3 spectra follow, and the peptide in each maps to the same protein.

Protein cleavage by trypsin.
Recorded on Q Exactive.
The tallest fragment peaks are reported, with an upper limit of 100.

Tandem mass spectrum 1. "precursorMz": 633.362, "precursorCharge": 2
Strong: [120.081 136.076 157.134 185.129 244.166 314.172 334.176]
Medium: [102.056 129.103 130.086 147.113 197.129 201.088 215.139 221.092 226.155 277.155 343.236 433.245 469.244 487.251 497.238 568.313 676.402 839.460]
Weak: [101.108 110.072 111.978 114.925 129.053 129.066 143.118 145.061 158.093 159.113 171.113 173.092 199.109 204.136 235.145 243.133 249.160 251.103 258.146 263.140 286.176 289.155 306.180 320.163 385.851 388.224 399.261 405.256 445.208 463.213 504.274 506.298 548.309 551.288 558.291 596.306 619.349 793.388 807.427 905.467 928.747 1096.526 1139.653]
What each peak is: 147.11 = y1 +K, 244.17 = y2 +P, 343.24 = y3 +V, 506.30 = y4 +Y, 676.40 = y6 +GL, 839.46 = y7 +Y, 185.13 = b2 +LA, 314.17 = b3 +E, 129.10 = y1-H2O, 130.09 = y1-NH3, 226.16 = y2-H2O, 157.13 = a2, 286.18 = a3, 143.12 = int(GL-CO), 171.11 = int(GL), 173.09 = int(AE-CO), 197.13 = int(VP), 201.09 = int(AE), 215.14 = int(EI-CO), 221.09 = int(YG), 235.15 = int(YV-CO), 243.13 = int(EI), 249.16 = int(IY-CO), 263.14 = int(YV), 277.16 = int(IY), 334.18 = int(IYG), 433.25 = int(GLYV), 497.24 = int(YGLY), 101.11 = immonium K, 102.06 = immonium E, 136.08 = immonium Y
Rank 1: LAEIYGLYVPK (0.99)

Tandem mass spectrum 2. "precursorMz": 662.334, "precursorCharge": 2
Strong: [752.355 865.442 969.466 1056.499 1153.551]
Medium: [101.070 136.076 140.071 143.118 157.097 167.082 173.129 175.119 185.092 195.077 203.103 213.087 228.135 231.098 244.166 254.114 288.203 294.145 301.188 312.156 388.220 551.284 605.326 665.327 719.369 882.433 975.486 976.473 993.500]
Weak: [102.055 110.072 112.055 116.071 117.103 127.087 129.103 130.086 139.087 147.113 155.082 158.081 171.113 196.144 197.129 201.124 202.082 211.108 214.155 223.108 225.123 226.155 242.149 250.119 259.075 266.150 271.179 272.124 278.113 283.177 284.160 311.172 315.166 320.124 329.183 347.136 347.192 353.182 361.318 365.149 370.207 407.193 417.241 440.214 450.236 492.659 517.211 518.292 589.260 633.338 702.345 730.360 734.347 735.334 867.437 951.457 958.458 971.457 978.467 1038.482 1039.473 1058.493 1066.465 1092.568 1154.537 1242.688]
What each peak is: 175.12 = y1 +R, 288.20 = y2 +I, 518.29 = y4 +TE, 605.33 = y5 +S, 719.37 = y6 +N, 882.43 = y7 +Y, 969.47 = y8 +S, 1056.50 = y9 +S, 1153.55 = y10 +P, 171.11 = b2 +GL, 271.18 = y2-NH3, 702.35 = y6-NH3, 951.46 = y8-H2O, 1038.48 = y9-H2O, 1039.47 = y9-NH3, 143.12 = a2, 254.11 = int(PSS-H2O), 272.12 = int(PSS), 347.14 = int(SYN-H2O), 365.15 = int(SYN), 102.06 = immonium E, 136.08 = immonium Y
Rank 1: GLPSSYNSTEIR (0.99)
Probably co-isolated: ETVQLSNYSGPK/2 at m/z 661.83, with 147.11 = y1, 231.10 = b2, 244.17 = y2, 301.19 = y3, 388.22 = y4, 551.28 = y5, 665.33 = y6, 752.36 = y7, 865.44 = y8, 993.50 = y9, 1092.57 = y10

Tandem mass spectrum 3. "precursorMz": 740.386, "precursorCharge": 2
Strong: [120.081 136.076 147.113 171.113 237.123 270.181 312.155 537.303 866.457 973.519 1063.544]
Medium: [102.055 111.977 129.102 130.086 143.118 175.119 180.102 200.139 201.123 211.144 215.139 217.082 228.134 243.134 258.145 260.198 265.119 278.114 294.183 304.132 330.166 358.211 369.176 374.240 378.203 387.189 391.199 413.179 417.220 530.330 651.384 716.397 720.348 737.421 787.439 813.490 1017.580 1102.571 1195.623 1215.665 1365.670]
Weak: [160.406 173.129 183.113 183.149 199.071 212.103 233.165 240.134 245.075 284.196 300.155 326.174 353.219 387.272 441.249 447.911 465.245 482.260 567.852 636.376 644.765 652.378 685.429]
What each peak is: 175.12 = y1 +R, 530.33 = y4 +ELL, 716.40 = y6 +AD, 787.44 = y7 +A, 1102.57 = y10 +ESV, 1215.67 = y11 +L, 265.12 = b2 +TY, 378.20 = b3 +L, 237.12 = a2, 240.13 = int(SVA-H2O), 258.15 = int(SVA), 312.16 = int(LES-H2O), 330.17 = int(LES), 387.19 = int(ESVA), 102.06 = immonium E, 136.08 = immonium Y
Rank 1: TYLESVAADELLR (0.90)
Probably co-isolated: IGLSEIETVYNIK/2 at m/z 739.91, with 147.11 = y1, 171.11 = b2, 260.20 = y2, 284.20 = b3, 374.24 = y3, 537.30 = y4, 636.38 = y5, 737.42 = y6, 1195.62 = y10

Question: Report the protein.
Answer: DUF4912 domain-containing protein (TPE_1104, S5ZTY4, Treponema pedis).

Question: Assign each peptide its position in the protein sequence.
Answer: TYLESVAADELLR (6-18), LAEIYGLYVPK (19-29), GLPSSYNSTEIR (79-90).

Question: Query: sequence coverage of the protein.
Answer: 15% of the sequence (36 out of 239 residues).